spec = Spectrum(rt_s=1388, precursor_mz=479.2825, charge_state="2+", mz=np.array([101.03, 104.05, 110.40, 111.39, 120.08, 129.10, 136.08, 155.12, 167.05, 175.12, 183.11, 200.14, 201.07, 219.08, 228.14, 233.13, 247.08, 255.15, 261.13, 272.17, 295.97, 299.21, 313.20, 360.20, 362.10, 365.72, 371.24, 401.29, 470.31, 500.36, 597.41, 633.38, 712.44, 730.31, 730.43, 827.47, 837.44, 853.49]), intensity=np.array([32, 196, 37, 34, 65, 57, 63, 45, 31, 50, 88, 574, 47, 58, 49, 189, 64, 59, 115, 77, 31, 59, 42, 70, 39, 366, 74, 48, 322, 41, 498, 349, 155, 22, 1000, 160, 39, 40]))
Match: NLPYVVPR [99%]
Mods: none; Chemical formula: C45H72N12O11; Theoretical neutral mass: 956.5444 Da; Share of listed intensity explained: 64%; Bonds covered: 6 of 7; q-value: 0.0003; Protein match: Pseudaminic acid cytidylyltransferase (pseF, A0A4P6HSD6); Precursor neutral mass: 956.550 Da; Residues whose order the peaks leave open: N1-L2
Peak identities:
- y1, 175.12
- y2, 272.17
- y3, 371.24
- y4, 470.31
- y5, 633.38
- y6, 730.43
- y6^2, 365.72
- b2, 228.14
- y2-17, 255.15
- a2, 200.14
- internal-PY-28, 233.13
- internal-PY, 261.13
- internal-PYV, 360.20
- immonium Y, 136.08
Probable second peptide in the scan: MDDPVILR, charge 2, m/z 479.76; its peaks: b2 247.08, y3 401.29, y4 500.36, y5 597.41, y6 712.44, y7 827.47

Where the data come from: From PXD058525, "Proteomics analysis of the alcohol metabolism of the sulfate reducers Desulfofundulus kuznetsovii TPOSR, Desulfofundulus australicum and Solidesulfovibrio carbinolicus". Experimental condition: material: cells; genotype: wild type; treatment: electron donor: ethanol; dose: 20 mM; medium: sulfate basal medium with cobalt and vitamin B12; time: mid-exponential phase. The digest was prepared with trypsin. Which instrument and fragmentation? Orbitrap Exploris 480 and HCD.